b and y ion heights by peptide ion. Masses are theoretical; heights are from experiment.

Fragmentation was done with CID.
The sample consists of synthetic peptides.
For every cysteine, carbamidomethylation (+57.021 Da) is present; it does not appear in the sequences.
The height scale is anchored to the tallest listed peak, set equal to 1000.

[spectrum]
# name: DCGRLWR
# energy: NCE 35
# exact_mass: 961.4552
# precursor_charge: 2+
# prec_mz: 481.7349
Ion m/z	int	assignment
424.221	1000	y(6)++
788.351	29	b(6)
344.206	19	y(5)++
175.119	19	y(1)
474.282	18	y(3)
361.198	13	y(2)
602.271	7	b(5)
276.065	6	b(2)
394.679	6	b(6)++
489.187	5	b(4)
315.695	2	y(4)++
687.405	1	y(5)
333.086	1	b(3)
630.383	1	y(4)
245.097	1	b(4)++

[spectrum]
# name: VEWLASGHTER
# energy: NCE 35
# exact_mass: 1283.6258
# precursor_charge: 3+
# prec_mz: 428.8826
Ion m/z	int	assignment
528.765	1000	y(9)++
229.118	139	b(2)
593.286	106	y(10)++
379.183	66	y(7)++
435.725	38	y(8)++
757.359	21	y(7)
343.664	19	y(6)++
300.148	18	y(5)++
415.198	18	b(3)
686.322	10	y(6)
686.351	10	b(6)
599.290	9	y(5)
599.319	9	b(5)
175.119	7	y(1)
405.209	7	y(3)
203.108	5	y(3)++
542.268	4	y(4)
271.638	3	y(4)++
304.162	1	y(2)
870.443	1	y(8)
743.372	1	b(7)
491.243	1	b(9)++

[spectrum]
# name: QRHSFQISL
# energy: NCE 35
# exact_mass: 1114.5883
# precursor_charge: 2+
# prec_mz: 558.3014
Ion m/z	int	assignment
492.754	1000	b(8)++
449.238	740	b(7)++
392.696	580	b(6)++
494.272	194	y(8)++
784.385	178	b(6)
219.134	140	y(2)
831.436	121	y(7)
656.326	108	b(5)
460.277	99	y(4)
897.469	97	b(7)
285.167	90	b(2)
987.537	83	y(8)
509.258	81	b(4)
422.226	63	b(3)
332.218	62	y(3)
984.501	37	b(8)
694.377	30	y(6)
607.345	23	y(5)
416.222	20	y(7)++
255.133	9	b(4)++

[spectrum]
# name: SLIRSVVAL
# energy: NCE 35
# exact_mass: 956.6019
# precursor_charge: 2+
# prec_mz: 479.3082
Ion m/z	int	assignment
755.477	1000	b(7)
413.761	809	b(8)++
826.515	665	b(8)
470.309	511	b(4)
203.139	418	y(2)
656.409	324	b(6)
757.493	245	y(7)
302.207	150	y(3)
644.409	91	y(6)
201.123	75	b(2)
378.242	71	b(7)++
314.207	33	b(3)
379.250	31	y(7)++
488.308	25	y(5)
557.341	24	b(5)
401.276	14	y(4)
328.708	12	b(6)++
279.174	4	b(5)++
870.577	1	y(8)

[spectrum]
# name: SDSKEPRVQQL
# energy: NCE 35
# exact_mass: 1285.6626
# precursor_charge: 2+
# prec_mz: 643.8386
Ion m/z	int	assignment
542.809	1000	y(9)++
740.441	903	y(6)
869.484	349	y(7)
547.236	264	b(5)
1027.517	86	b(9)
578.291	85	b(10)++
499.293	73	y(8)++
899.458	43	b(8)
418.193	39	b(4)
600.323	29	y(10)++
800.390	18	b(7)
997.579	17	y(8)
260.160	17	y(2)
1084.611	13	y(9)
514.262	11	b(9)++
290.098	11	b(3)
203.066	8	b(2)
388.219	6	y(3)
450.233	3	b(8)++
487.287	3	y(4)
1155.575	2	b(10)
435.246	2	y(7)++
274.122	1	b(5)++
322.198	1	y(5)++
322.648	1	b(6)++
644.289	1	b(6)
1199.638	1	y(10)

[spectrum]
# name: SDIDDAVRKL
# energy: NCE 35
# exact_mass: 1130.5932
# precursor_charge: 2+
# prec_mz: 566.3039
Ion m/z	int	assignment
465.274	1000	y(8)++
816.457	364	y(7)
701.430	340	y(6)
586.404	237	y(5)
408.732	139	y(7)++
416.298	134	y(3)
515.366	108	y(4)
431.177	102	b(4)
872.411	102	b(8)
546.204	82	b(5)
522.788	82	y(9)++
351.219	73	y(6)++
929.541	60	y(8)
316.150	38	b(3)
617.241	38	b(6)
203.066	35	b(2)
260.197	31	y(2)
1000.506	28	b(9)
500.757	27	b(9)++
716.310	26	b(7)
293.705	17	y(5)++
436.709	10	b(8)++
1044.568	2	y(9)

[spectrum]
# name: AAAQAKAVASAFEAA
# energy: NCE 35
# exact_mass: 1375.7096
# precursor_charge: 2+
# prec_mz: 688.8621
Ion m/z	int	assignment
644.338	1000	b(14)++
608.820	545	b(13)++
782.452	403	b(9)
711.415	362	b(8)
595.272	290	y(6)
940.521	230	b(11)
666.309	218	y(7)
1087.589	144	b(12)
544.298	135	b(12)++
869.484	119	b(10)
437.203	64	y(4)
541.309	58	b(6)
612.346	58	b(7)
508.240	52	y(5)
435.246	43	b(10)++
582.306	39	y(12)++
765.378	38	y(8)
470.764	36	b(11)++
413.214	32	b(5)
1216.632	29	b(13)
617.825	28	y(13)++
290.135	27	y(3)
836.415	24	y(9)
1035.547	23	y(11)
342.177	23	b(4)
964.510	22	y(10)
518.277	13	y(11)++
482.759	6	y(10)++
356.211	5	b(8)++
214.119	3	b(3)
1163.605	3	y(12)
306.677	1	b(7)++

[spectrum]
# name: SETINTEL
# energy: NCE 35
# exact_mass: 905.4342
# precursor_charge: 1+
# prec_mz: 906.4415
Ion m/z	int	assignment
775.347	1000	b(7)
646.304	461	b(6)
476.235	312	y(4)
690.367	238	y(6)
545.257	216	b(5)
589.319	122	y(5)
431.214	61	b(4)
318.130	48	b(3)
362.192	15	y(3)
261.145	7	y(2)
819.409	2	y(7)

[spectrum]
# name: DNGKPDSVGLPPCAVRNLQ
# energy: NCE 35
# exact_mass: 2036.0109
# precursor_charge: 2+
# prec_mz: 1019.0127
Ion m/z	int	assignment
1054.546	1000	y(9)
961.499	360	y(18)++
1622.832	307	y(15)
983.479	282	b(10)
1224.652	212	y(11)
1410.752	194	y(13)
945.978	191	b(18)++
904.478	88	y(17)++
627.273	71	b(6)
754.364	54	b(15)++
813.374	53	b(8)
957.493	48	y(8)
1167.630	43	y(10)
889.436	42	b(17)++
875.967	41	y(16)++
811.920	41	y(15)++
1323.720	35	y(12)
530.305	34	y(4)
1507.721	28	b(15)
832.415	25	b(16)++
860.441	25	y(7)
629.373	23	y(5)
700.410	19	y(6)
870.395	18	b(9)
1525.779	16	y(14)
512.246	16	b(5)
1337.615	14	b(13)
714.305	13	b(7)
1080.532	13	b(11)
584.319	12	y(10)++
1408.653	11	b(14)
527.777	11	y(9)++
669.311	10	b(13)++
1177.585	9	b(12)
662.364	5	y(12)++
763.393	4	y(14)++
589.296	4	b(12)++
415.194	3	b(4)
1663.822	3	b(16)
374.203	2	y(3)
1777.865	2	b(17)
492.243	1	b(10)++
287.099	1	b(3)
1807.948	1	y(17)
1890.949	1	b(18)

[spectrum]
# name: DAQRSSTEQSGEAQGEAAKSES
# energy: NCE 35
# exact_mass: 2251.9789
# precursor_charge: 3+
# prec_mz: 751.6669
Ion m/z	int	assignment
966.438	1000	b(19)++
902.391	900	b(18)++
1074.475	397	b(21)++
866.872	292	b(17)++
831.354	260	b(16)++
674.292	238	b(13)++
1009.954	204	b(20)++
738.321	196	b(14)++
778.358	188	y(8)
638.774	176	b(12)++
450.219	152	y(4)
592.294	136	y(6)
721.336	101	y(7)
521.257	97	y(5)
766.832	84	b(15)++
875.385	78	b(8)
1003.444	78	b(9)
689.808	66	y(14)++
906.416	66	y(9)
574.252	61	b(11)++
977.453	58	y(10)
545.742	57	b(10)++
322.124	53	y(3)
502.226	43	b(9)++
804.853	36	y(16)++
1090.476	35	b(10)
1276.540	33	b(12)
625.778	30	y(13)++
1347.577	24	b(13)
471.231	23	b(4)
489.230	21	y(10)++
1163.517	19	y(12)
1250.550	18	y(13)
558.263	18	b(5)
438.196	17	b(8)++
891.885	17	y(18)++
1147.497	12	b(11)
323.151	12	b(6)++
453.712	12	y(9)++
315.130	11	b(3)
969.935	9	y(19)++
1106.496	8	y(11)
235.092	8	y(2)
553.752	5	y(11)++
1069.483	5	y(21)++
1732.737	4	b(17)
1661.700	4	b(16)
1475.636	3	b(14)
261.132	2	y(5)++
1532.657	1	b(15)
373.675	1	b(7)++
1378.608	1	y(14)
1803.774	1	b(18)

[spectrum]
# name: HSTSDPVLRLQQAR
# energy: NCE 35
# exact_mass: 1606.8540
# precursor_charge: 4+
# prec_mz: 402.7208
Ion m/z	int	assignment
360.893	1000	y(9)+++
442.775	445	y(7)++
540.835	291	y(9)++
528.205	247	b(5)
362.667	216	b(7)++
313.132	124	b(6)++
492.309	119	y(8)++
625.258	77	b(6)
386.233	41	y(6)++
553.801	28	b(10)++
326.146	21	b(3)
374.215	18	y(3)
497.259	18	b(9)++
413.178	16	b(4)
264.606	16	b(5)++
175.119	13	y(1)
257.824	9	y(6)+++
308.182	9	y(5)++
246.156	8	y(2)
419.209	8	b(8)++
724.326	7	b(7)
328.542	7	y(8)+++
502.273	6	y(4)
207.093	5	b(4)++
598.349	5	y(10)++
295.519	5	y(7)+++
225.098	4	b(2)
412.223	3	b(11)+++
490.939	3	y(13)+++
428.246	3	y(11)+++
615.357	2	y(5)
692.389	2	y(12)++
617.831	1	b(11)++
123.582	1	y(2)++

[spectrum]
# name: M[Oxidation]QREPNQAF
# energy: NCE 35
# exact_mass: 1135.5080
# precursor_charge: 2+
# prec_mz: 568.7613
Ion m/z	int	assignment
486.222	1000	b(8)++
450.703	301	b(7)++
561.245	129	b(4)
900.399	59	b(7)
772.341	49	b(6)
432.202	37	b(3)
576.278	34	y(5)
861.421	33	y(7)
237.123	29	y(2)
705.320	22	y(6)
365.182	17	y(3)
276.101	14	b(2)
386.674	9	b(6)++
971.436	7	b(8)
166.086	7	y(1)
658.298	7	b(5)
479.225	4	y(4)
989.480	2	y(8)

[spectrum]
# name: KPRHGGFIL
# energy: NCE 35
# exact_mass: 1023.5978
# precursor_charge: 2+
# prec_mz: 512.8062
Ion m/z	int	assignment
447.259	1000	b(8)++
390.717	141	b(7)++
896.510	109	y(8)
448.759	96	y(8)++
382.256	58	b(3)
780.426	56	b(7)
643.356	41	y(6)
893.510	29	b(8)
799.457	27	y(7)
245.186	23	y(2)
633.358	19	b(6)
519.315	13	b(4)
449.276	13	y(4)
226.155	12	b(2)
576.336	11	b(5)
392.254	6	y(3)
317.183	5	b(6)++
400.232	3	y(7)++
260.161	3	b(4)++
322.182	3	y(6)++
288.672	1	b(5)++

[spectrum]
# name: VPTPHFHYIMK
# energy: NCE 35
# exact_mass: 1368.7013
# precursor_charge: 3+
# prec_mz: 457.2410
Ion m/z	int	assignment
635.824	1000	y(10)++
587.297	359	y(9)++
536.773	188	y(8)++
488.247	143	y(7)++
419.718	93	y(6)++
612.305	86	b(10)++
197.128	76	b(2)
532.288	58	b(5)
147.113	43	y(1)
554.301	39	y(4)
546.785	35	b(9)++
408.711	27	b(7)++
391.237	23	y(3)
346.183	22	y(5)++
691.360	20	y(5)
395.229	19	b(4)
340.182	17	b(6)++
490.243	15	b(8)++
298.176	13	b(3)
278.153	13	y(2)
838.428	13	y(6)
816.415	11	b(7)
1072.540	9	y(8)
679.356	9	b(6)
266.648	7	b(5)++
277.654	7	y(4)++
139.580	4	y(2)++
975.487	3	y(7)
196.122	2	y(3)++
1092.562	1	b(9)
979.478	1	b(8)